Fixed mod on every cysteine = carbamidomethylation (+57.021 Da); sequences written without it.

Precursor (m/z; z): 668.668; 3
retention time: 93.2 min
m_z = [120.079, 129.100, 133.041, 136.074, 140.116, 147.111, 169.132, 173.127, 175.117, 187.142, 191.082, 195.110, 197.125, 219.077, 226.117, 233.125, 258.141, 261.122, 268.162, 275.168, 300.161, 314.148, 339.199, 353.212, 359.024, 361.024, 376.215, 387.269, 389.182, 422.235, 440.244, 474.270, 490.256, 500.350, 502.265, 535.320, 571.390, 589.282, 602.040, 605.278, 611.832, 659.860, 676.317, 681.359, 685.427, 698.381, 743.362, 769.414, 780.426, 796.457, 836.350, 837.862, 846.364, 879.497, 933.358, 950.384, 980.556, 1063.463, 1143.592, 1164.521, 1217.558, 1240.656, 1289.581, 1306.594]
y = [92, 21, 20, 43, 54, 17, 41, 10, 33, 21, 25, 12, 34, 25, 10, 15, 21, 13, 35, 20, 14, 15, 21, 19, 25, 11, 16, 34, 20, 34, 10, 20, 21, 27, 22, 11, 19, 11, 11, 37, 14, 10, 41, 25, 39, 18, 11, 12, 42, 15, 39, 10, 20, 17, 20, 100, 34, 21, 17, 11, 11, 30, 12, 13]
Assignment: MSLGLPVAATINCADNTGAK
Assignment confidence: 99%
Bond coverage: 15 of 19
Stretches of unproven order: M1-S2, L3-G4, P6-V7, G18-A19
Assignments: {"y1-H2O": 129.100, "C(cam) immonium": 133.041, "y1": 147.111, "a2": 191.082, "b2": 219.077, "y3-NH3": 258.141, "GLP internal": 268.162, "y3": 275.168, "b3-H2O": 314.148, "PVAA internal": 339.199, "y4": 376.215, "b4": 389.182, "PVAAT internal": 440.244, "a5": 474.270, "y5": 490.256, "b5": 502.265, "y6": 605.278, "y7": 676.317, "b7": 698.381, "b8": 769.414, "y8": 836.350, "y9-NH3": 933.358, "y9": 950.384, "y10": 1063.463, "y11": 1164.521, "y12-H2O": 1217.558, "y13-NH3": 1289.581, "y13": 1306.594}

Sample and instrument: The study identifies Nicotiana benthamiana proteins that bind RNA fragments or signal sequences involved in selective small-RNA accumulation. RNA baits were used to trap interacting proteins, which were then identified by LC-MS/MS. Sample details: organism: Nicotiana benthamiana. Digestion: trypsin. Note that the data were acquired on Orbitrap Exploris 480 with HCD fragmentation.